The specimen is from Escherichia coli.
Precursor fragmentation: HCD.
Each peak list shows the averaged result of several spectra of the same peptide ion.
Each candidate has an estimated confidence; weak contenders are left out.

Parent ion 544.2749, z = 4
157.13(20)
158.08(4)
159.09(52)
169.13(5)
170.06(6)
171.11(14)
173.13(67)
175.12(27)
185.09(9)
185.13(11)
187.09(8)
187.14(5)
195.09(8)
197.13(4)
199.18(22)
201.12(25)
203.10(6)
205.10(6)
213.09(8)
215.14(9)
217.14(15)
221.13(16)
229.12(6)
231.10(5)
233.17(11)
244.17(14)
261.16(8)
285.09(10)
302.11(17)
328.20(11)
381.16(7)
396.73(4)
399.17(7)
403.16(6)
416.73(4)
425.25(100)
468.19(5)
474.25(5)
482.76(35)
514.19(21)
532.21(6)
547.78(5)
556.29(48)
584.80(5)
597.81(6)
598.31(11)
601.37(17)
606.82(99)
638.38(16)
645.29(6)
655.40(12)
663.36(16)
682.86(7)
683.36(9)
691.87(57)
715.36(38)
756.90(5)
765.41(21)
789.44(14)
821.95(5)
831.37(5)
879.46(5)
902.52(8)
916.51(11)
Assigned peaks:
175.12 y1 +R
655.40 y5
328.20 y5++
396.73 y6++ +H
425.25 y7++ +G
482.76 y8++ +D
556.29 y9++ +F
606.82 y10++ +T
663.36 y11++ +I
691.87 y12++ +G
765.41 y13++ +F
821.95 y14++ +L
879.46 y15++ +D
231.10 b2 +ET
532.21 b4 +WD
645.29 b5 +L
638.38 y5-NH3
416.73 y7-NH3++
474.25 y8-NH3++
547.78 y9-NH3++
597.81 y10-H2O++
598.31 y10-NH3++
682.86 y12-H2O++
683.36 y12-NH3++
756.90 y13-NH3++
213.09 b2-H2O
399.17 b3-H2O
514.19 b4-H2O
831.37 b7-H2O
203.10 a2
171.11 int(GI)
187.14 int(IT-CO)
195.09 int(GH)
197.13 int(IT-H2O)
201.12 int(DL-CO)
205.10 int(FG)
215.14 int(IT)
229.12 int(DL)
233.17 int(LF-CO)
261.16 int(LF)
302.11 int(WD)
403.16 int(TWD)
159.09 imm W
Ranked matches:
1. ETWDLFGITFDGHPNLRR (confidence 99%)
Mods: none; Formula: C99H144N28O28; Explained intensity: 70%; From protein: NADH-quinone oxidoreductase subunit C/D (nuoC, P33599); Residues: 136-153; Taxon: Escherichia coli